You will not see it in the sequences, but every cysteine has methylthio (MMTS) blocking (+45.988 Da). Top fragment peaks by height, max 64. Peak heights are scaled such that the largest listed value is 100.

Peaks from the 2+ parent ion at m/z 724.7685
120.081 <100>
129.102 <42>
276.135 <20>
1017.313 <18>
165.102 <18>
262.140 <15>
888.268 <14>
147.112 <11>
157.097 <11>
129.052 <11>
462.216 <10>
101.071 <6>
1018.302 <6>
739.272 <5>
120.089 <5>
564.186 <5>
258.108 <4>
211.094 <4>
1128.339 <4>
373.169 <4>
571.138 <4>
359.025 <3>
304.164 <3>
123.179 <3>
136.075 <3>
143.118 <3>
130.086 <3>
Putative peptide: GVFQECCQAEDK
Chance of being right: 99%
Modifications: only the fixed ones
Theoretical neutral mass: 1447.5240 Da
Mass error: -1.1 ppm
Matched intensity: 82%
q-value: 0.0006
Taxon: Bos taurus
Peptide ends: one end was not made by the enzyme
Peak identities: 147.11 is y1, 262.14 is y2, 462.22 is y4, 739.27 is y6, 888.27 is y7, 1017.31 is y8, 157.10 is b2, 304.16 is b3, 130.09 is y1-NH3, 373.17 is y3-H2O, 1128.34 is y9-NH3, 564.19 is y9-H2O²⁺, 129.10 is a2, 258.11 is int(QE), 276.14 is int(FQ), 101.07 is immonium Q, 120.08 is immonium F

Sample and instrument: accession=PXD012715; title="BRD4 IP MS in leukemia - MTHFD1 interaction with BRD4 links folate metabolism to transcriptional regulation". The sample derives from Homo sapiens. The sample: material: nuclear extract of leukemia cells; extract: BRD4 immunopurification, on-bead digest. The digest was prepared with trypsin. Acquired on Q Exactive with HCD.